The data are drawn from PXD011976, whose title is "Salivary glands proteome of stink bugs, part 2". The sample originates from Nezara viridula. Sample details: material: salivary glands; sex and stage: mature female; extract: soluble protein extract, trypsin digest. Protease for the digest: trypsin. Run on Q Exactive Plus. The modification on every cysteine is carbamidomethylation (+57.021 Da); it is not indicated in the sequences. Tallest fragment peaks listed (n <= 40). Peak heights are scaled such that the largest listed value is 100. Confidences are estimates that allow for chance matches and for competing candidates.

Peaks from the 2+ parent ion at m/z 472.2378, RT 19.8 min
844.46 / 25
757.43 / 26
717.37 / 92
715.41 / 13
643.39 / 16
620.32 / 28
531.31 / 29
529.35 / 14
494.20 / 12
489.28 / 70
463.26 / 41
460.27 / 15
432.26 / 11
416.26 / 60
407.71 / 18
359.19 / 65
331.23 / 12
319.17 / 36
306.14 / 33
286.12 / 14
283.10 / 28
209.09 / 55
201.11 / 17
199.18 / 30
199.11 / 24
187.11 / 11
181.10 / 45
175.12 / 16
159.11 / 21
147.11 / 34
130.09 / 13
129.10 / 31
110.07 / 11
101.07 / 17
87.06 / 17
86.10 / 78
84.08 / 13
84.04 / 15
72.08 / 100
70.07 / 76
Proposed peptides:
1. EPPMGLGSR, near certain
Mods: none
Elemental formula: C39H66N12O13S
Theoretical neutral mass: 942.4593 Da
Precursor mass error: +1.8 ppm
Bond coverage: 7 of 8
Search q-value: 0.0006
From protein: RNA-binding protein lark (NEZAVI_LOCUS15003, A0A9P0MWU7)
Protein's organism: Nezara viridula
Order not fixed by the main ion series: G7-S8
What each peak is:
844.46 / 25 ?
757.43 / 26 ?
717.37 / 92 y7
715.41 / 13 ?
643.39 / 16 ?
620.32 / 28 y6
531.31 / 29 ?
529.35 / 14 ?
494.20 / 12 b5-18
489.28 / 70 y5
463.26 / 41 ?
460.27 / 15 ?
432.26 / 11 y4
416.26 / 60 ?
407.71 / 18 y8^2+
359.19 / 65 y7^2+
331.23 / 12 ?
319.17 / 36 y3
306.14 / 33 b3-18
286.12 / 14 PMG internal
283.10 / 28 ?
209.09 / 55 b2-18
201.11 / 17 ?
199.18 / 30 ?
199.11 / 24 a2
187.11 / 11 ?
181.10 / 45 ?
175.12 / 16 y1
159.11 / 21 ?
147.11 / 34 ?
130.09 / 13 ?
129.10 / 31 ?
110.07 / 11 ?
101.07 / 17 ?
87.06 / 17 ?
86.10 / 78 Imm-L/I
84.08 / 13 ?
84.04 / 15 Imm-E-18
72.08 / 100 ?
70.07 / 76 Imm-P